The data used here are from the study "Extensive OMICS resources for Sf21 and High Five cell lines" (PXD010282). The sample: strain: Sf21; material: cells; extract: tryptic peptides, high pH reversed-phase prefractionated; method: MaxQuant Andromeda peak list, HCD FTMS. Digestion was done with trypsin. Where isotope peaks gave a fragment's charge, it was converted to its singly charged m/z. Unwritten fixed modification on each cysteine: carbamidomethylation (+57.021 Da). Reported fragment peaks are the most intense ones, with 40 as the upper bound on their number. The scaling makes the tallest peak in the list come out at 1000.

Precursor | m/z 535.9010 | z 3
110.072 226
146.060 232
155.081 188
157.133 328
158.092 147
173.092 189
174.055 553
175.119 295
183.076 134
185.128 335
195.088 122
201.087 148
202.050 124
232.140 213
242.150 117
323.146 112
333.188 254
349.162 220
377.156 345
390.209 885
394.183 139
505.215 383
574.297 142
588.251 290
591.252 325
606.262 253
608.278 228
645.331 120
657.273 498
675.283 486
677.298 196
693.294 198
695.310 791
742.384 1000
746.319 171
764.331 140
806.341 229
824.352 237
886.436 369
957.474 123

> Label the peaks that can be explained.
175.12 = y1 +R; 232.14 = y2 +G; 333.19 = y3 +T; 390.21 = y4 +G; 608.28 = y5 +W[Dioxidation]; 695.31 = y6 +S; 824.35 = y7 +E; 606.26 = y11^2; 201.09 = b2 +EA; 158.09 = y1-NH3; 591.25 = y5-NH3; 677.30 = y6-H2O; 806.34 = y7-H2O; 183.08 = b2-H2O; 377.16 = b4-H2O; 505.22 = b5-H2O; 693.29 = b7-H2O; 764.33 = b8-H2O; 173.09 = a2; 195.09 = int GH; 323.15 = int GHQ; 394.18 = int AGHQ; 110.07 = immonium H

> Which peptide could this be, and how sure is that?
1. EAGHQTSAESW[Dioxidation]GTGR: 90%

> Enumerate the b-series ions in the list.
b2.

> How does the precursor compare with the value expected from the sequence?
Against the calculated m/z of 535.9011, the error is -0.2 ppm.

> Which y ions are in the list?
y1, y2, y3, y4, y5, y6, y7 and y11.